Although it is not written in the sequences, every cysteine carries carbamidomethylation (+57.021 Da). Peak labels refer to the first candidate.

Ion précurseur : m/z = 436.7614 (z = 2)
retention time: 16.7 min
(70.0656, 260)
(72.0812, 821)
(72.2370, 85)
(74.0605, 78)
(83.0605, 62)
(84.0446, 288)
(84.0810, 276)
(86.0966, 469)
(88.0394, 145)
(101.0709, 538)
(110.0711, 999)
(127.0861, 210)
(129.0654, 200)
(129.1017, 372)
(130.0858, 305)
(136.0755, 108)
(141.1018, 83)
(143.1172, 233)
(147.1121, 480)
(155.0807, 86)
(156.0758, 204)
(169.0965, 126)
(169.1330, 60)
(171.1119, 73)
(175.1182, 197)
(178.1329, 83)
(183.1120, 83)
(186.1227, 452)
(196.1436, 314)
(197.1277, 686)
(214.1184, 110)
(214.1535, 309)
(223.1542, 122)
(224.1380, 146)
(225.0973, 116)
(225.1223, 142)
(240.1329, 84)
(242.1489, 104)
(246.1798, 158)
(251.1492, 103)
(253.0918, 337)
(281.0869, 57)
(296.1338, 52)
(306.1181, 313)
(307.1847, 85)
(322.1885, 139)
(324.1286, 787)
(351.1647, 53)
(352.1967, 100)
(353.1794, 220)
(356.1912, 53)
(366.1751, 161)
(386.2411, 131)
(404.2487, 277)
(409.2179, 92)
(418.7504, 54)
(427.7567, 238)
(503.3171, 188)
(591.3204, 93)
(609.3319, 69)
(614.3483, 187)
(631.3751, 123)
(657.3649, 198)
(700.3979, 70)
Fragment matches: 72.0812 -> V immonium | 74.0605 -> T immonium | 84.0446 -> Q-NH3 immonium | 84.0810 -> K-NH3 immonium | 86.0966 -> L/I immonium | 101.0709 -> a_1+ | 129.1017 -> y_1-H2O+ | 130.0858 -> y_1-NH3+ | 147.1121 -> y_1+ | 214.1535 -> a_2+ | 224.1380 -> b_2-H2O+ | 225.1223 -> b_2-NH3+ | 242.1489 -> b_2+ | 246.1798 -> y_2+ | 307.1847 -> y_6-H2O++ | 352.1967 -> b_3-H2O+ | 353.1794 -> b_3-NH3+ | 386.2411 -> y_4-H2O+ | 404.2487 -> y_4+ | 427.7567 -> precursor-H2O++ | 503.3171 -> y_5+ | 609.3319 -> b_6-H2O+ | 614.3483 -> y_6-NH3+ | 631.3751 -> y_6+
Leading candidate: QIQVGTVK
Estimated probability: 0.99
Lower-ranked matches: -
Calculated monoisotopic mass: 871.5127 Da
Error: -5.1 ppm
Intensity explained: 44%
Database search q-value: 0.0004

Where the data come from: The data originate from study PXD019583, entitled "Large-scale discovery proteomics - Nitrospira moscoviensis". The sample was sourced from Nitrospira moscoviensis. Recorded for this sample: run type: fraction series; strain: M-1; genome: NZ_CP011801.1; material: cells; medium: NOB mineral salts medium with nitrite; setting: membrane bioreactor, steady state; extract: soluble protein fraction, high pH reversed-phase fractionated; fraction: high pH fraction 3. Proteins were proteolysed with trypsin. Source instrument: Q Exactive.